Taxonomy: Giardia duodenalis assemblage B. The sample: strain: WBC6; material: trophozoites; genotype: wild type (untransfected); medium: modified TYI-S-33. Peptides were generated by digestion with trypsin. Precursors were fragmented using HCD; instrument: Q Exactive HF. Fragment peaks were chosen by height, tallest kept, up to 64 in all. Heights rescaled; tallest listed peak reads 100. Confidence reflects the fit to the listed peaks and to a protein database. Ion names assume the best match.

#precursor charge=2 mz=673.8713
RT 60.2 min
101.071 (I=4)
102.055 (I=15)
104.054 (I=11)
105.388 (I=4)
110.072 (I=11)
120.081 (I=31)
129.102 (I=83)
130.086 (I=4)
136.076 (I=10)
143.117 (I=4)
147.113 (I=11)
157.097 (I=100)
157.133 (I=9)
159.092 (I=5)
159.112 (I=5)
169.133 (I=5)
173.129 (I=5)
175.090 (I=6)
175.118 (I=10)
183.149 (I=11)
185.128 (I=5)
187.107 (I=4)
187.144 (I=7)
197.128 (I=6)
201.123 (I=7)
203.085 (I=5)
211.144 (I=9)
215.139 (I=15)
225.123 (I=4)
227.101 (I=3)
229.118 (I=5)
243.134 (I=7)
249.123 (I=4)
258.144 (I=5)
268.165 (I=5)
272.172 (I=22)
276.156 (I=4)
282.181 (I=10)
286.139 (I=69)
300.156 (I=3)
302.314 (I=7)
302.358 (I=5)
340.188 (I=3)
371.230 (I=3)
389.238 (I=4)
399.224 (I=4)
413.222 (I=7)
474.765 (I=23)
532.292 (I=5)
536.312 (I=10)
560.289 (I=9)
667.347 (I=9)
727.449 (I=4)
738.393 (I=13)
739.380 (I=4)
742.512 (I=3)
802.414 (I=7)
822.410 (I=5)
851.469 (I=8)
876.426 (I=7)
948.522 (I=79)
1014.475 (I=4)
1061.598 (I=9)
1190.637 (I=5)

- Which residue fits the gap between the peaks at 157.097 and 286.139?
  They sit 129.042 apart, and that matches glutamate (E) (residue mass 129.043).

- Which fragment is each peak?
  y_1+ +K at 147.113, y_2+ +E at 276.156, y_3+ +L at 389.238, y_4+ +F at 536.312, y_5+ +M at 667.347, y_6+ +A at 738.393, y_7+ +L at 851.469, y_8+ +P at 948.522, y_8++ at 474.765, y_9+ +L at 1061.598, b_2+ +GV at 157.097, b_3+ +E at 286.139, b_4+ +L at 399.224, y_1-NH3+ at 130.086, y_3-H2O+ at 371.230, a_2+ at 129.102, a_3+ at 258.144, int LA-CO at 157.133, int AM-CO at 175.090, int LP-CO at 183.149, int LA at 185.128, int VE-CO at 201.123, int AM at 203.085, int LP at 211.144, int EL-CO at 215.139, int EL-H2O at 225.123, int VE at 229.118, int EL at 243.134, int PLA at 282.181, int ELP at 340.188, int PLAM at 413.222, int PLAMF at 560.289, imm E at 102.055, imm M at 104.054, imm F at 120.081

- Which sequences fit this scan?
  1) GVELPLAMFLEK, probability 99%

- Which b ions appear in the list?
  b2, b3 and b4.